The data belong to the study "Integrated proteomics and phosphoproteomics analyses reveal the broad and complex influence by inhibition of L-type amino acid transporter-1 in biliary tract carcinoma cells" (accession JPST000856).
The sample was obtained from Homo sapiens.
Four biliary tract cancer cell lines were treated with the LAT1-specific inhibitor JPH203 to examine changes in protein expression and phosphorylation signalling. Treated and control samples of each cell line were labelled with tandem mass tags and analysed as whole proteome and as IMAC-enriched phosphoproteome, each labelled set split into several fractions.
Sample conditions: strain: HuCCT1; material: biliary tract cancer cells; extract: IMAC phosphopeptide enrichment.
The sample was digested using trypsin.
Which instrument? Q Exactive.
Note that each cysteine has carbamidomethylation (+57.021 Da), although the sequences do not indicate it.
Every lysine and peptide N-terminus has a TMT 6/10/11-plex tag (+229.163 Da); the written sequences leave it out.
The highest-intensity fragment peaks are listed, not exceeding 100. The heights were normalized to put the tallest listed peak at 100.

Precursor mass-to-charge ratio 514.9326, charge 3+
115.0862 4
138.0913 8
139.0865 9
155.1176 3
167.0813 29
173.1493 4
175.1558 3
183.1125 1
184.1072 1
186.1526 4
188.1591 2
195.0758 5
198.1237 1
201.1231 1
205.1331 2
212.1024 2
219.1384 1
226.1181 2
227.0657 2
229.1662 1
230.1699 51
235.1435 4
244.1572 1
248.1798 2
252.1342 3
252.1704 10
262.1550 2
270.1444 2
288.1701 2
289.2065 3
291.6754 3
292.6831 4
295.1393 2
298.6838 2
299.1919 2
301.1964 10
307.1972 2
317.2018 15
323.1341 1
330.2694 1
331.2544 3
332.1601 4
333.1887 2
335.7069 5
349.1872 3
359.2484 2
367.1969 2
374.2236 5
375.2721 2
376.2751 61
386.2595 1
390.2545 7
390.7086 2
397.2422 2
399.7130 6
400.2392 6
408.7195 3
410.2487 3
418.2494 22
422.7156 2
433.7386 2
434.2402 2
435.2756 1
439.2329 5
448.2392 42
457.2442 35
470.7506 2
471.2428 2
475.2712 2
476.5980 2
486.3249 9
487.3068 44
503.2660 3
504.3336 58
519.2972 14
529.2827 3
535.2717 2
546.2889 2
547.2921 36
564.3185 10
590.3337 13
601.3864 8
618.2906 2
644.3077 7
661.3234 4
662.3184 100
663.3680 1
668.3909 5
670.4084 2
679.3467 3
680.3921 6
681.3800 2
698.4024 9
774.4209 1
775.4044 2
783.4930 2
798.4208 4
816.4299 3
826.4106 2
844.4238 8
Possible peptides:
  STEDLS(ph)PQK, probability 0.99
PTMs: phosphorylation on S6 | Formula: C57[13C]8H110N13[15N]2O25P | Mass error: +1.0 ppm | Source protein: Erbin (ERBIN, Q96RT1) | Position in protein: 852-860 | Measured neutral mass: 1541.776 Da | Order not fixed by the main ion series: none
Annotation: y1 at 376.2751; y2 at 504.3336; y3 at 601.3864; y3++ at 301.1964; b1 at 317.2018; b2 at 418.2494; b3 at 547.2921; b4 at 662.3184; b5 at 775.4044; y1-NH3 at 359.2484; y2-H2O at 486.3249; y2-NH3 at 487.3068; y2-NH3++ at 244.1572; y3-NH3++ at 292.6831; y4-H3PO4 at 670.4084; y4-H3PO4++ at 335.7069; y5-H3PO4 at 783.4930; b2-H2O at 400.2392; b3-H2O at 529.2827; b4-H2O at 644.3077; b6-H3PO4 at 844.4238; a1 at 289.2065; a2 at 390.2545; a3 at 519.2972; PQ-CO internal at 198.1237; PQ internal at 226.1181; cleaved tag at 230.1699